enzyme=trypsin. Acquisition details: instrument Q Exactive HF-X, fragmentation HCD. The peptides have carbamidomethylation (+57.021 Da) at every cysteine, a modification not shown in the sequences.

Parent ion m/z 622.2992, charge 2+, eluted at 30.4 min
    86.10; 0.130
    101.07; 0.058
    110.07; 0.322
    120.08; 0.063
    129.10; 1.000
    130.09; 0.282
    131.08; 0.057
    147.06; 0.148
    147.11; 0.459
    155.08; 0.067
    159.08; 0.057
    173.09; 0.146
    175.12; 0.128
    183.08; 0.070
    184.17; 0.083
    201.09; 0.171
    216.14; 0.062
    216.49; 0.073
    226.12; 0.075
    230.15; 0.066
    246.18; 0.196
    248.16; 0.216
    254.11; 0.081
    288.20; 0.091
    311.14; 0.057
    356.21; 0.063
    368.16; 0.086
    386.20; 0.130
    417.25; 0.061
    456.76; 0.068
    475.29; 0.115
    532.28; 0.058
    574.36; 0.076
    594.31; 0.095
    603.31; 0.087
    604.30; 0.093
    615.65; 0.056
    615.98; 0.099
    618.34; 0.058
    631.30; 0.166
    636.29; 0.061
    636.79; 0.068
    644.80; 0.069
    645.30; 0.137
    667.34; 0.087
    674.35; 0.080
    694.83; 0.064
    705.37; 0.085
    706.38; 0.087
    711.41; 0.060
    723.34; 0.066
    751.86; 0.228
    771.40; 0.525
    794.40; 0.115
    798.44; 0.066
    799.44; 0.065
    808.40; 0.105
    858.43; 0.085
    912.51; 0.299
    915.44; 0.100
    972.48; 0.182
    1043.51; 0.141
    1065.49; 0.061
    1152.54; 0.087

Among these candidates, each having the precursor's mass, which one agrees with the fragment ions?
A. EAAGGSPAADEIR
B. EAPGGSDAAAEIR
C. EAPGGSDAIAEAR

Option A.

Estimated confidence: 99%
Assigned peaks: 175.12 = y1 | 288.20 = y2 | 417.25 = y3 | 532.28 = y4 | 603.31 = y5 | 674.35 = y6 | 771.40 = y7 | 386.20 = y7 2+ | 858.43 = y8 | 915.44 = y9 | 972.48 = y10 | 1043.51 = y11 | 201.09 = b2 | 183.08 = b2-H2O | 254.11 = b3-H2O | 311.14 = b4-H2O | 368.16 = b5-H2O | 173.09 = a2 | 86.10 = Imm-L/I